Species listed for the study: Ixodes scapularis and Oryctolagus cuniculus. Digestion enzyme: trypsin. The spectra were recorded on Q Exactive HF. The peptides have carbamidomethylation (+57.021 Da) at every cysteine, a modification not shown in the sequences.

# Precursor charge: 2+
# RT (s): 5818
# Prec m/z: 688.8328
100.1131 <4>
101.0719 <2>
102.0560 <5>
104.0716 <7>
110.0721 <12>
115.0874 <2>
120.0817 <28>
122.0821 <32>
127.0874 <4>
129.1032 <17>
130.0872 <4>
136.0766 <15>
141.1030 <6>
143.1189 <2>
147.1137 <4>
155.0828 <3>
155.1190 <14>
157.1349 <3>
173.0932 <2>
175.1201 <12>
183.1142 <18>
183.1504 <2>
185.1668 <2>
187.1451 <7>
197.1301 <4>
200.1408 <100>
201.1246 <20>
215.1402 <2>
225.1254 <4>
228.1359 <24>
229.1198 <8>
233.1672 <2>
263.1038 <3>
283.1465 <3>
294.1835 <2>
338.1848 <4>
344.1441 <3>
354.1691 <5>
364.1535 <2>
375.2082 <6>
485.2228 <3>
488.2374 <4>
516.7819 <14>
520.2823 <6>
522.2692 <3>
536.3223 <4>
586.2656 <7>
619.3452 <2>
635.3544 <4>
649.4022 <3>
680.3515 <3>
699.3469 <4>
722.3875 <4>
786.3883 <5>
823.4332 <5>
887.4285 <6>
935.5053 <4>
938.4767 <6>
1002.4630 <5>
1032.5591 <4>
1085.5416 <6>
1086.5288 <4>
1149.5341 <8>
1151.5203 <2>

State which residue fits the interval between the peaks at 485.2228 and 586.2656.
Between the peaks lies a gap of 101.0428, matching threonine (T), for which the residue mass is 101.0477.

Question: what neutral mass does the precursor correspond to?
The m/z less the proton mass (1.00728), all multiplied by 2, is 1375.651 Da.

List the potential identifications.
NIFDTSLTM(ox)YR
Conf.: 99%
Close rivals: none in contention

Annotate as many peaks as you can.
120.0817 (F immonium), 136.0766 (Y immonium), 175.1201 (y1), 183.1142 (internal SL-H2O), 187.1451 (internal LT-CO), 197.1301 (internal LT-H2O), 200.1408 (a2), 201.1246 (internal SL), 215.1402 (internal LT), 228.1359 (b2), 263.1038 (internal FD), 338.1848 (y2), 364.1535 (internal FDT), 375.2082 (b3), 485.2228 (y3), 522.2692 (y4-CH4SO), 586.2656 (y4), 635.3544 (y5-CH4SO), 699.3469 (y5), 722.3875 (y6-CH4SO), 786.3883 (y6), 823.4332 (y7-CH4SO), 887.4285 (y7), 1002.4630 (y8), 1149.5341 (y9)

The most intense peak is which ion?
The ion at m/z 200.1408 is a2, corresponding to the first 2 residues (NI), charge 1+, minus CO.

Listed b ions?
b2 and b3.

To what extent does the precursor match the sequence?
Expected m/z 688.8294; deviation +5.0 ppm.